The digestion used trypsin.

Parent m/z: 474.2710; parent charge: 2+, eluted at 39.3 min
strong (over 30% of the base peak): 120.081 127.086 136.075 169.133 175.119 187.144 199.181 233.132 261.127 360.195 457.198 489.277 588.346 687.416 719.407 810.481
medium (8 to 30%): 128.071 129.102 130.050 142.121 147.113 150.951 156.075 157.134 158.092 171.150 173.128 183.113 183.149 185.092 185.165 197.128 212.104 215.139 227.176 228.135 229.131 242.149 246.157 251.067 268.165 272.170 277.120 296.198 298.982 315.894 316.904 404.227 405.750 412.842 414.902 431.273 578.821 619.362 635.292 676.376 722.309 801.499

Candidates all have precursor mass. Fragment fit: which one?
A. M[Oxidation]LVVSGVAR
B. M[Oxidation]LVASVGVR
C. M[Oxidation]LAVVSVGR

Option A, M[Oxidation]LVVSGVAR. Matches (b and y ions) = 7 for A, 5 for B and 3 for C.

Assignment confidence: 0.98
Peaks accounted for: 158.092 -> y1-NH3, 175.119 -> y1, 197.128 -> b2-CH4SO, 228.135 -> int(GVA), 229.131 -> y2-NH3, 233.132 -> a2, 246.157 -> y2, 261.127 -> b2, 296.198 -> b3-CH4SO, 360.195 -> b3, 489.277 -> y5, 588.346 -> y6, 687.416 -> y7